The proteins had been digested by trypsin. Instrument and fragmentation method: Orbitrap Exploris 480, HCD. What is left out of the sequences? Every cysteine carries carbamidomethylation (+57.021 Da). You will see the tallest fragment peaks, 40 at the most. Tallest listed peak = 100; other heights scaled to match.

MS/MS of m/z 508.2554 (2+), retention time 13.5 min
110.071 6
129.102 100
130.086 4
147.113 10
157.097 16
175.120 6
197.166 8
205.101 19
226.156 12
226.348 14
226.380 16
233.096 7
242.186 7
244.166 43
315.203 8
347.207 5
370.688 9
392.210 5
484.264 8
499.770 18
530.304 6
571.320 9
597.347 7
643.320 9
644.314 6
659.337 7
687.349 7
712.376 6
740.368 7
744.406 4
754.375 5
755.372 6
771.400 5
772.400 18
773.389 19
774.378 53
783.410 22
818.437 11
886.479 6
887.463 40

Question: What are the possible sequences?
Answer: TMADLHTAR (near certain)

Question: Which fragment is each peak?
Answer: 110.071 is immonium H; 175.120 is y1; 205.101 is a2; 233.096 is b2; 347.207 is y3; 392.210 is y7^2; 484.264 is y4; 597.347 is y5; 712.376 is y6; 783.410 is y7

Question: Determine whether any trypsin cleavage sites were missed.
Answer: Zero.

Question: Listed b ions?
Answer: b2.